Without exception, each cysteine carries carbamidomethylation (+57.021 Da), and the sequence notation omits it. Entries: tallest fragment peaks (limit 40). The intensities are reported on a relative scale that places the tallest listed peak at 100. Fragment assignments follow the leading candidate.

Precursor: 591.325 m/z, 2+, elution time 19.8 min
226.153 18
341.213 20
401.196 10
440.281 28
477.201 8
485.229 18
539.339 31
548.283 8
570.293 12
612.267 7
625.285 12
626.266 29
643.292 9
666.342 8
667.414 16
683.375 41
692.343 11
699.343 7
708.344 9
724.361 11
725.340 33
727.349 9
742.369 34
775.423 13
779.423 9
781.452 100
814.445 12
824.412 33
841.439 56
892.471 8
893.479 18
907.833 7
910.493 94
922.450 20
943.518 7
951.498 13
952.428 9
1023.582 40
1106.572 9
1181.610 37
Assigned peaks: 341.213 (y3); 440.281 (y4); 667.414 (y6); 781.452 (y7); 910.493 (y8); 1023.582 (y9); 401.196 (b4); 643.292 (b6); 742.369 (b7); 841.439 (b8); 226.153 (y2-H2O); 892.471 (y8-H2O); 893.479 (y8-NH3); 625.285 (b6-H2O); 626.266 (b6-NH3); 724.361 (b7-H2O); 725.340 (b7-NH3); 824.412 (b8-NH3); 485.229 (int. LENQ)
Match: SALENQVVPKP (confident)
Bonds covered: 7 of 10
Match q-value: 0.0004
Species: Periconia digitata
Specificity: one end was not made by the enzyme

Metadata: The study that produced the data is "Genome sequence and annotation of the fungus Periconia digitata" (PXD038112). Sample species: Periconia digitata. The sample: strain: Y3 (CNCM I-4278); material: mycelium. The enzyme used for digestion was trypsin. Note that the instrument was timsTOF Pro.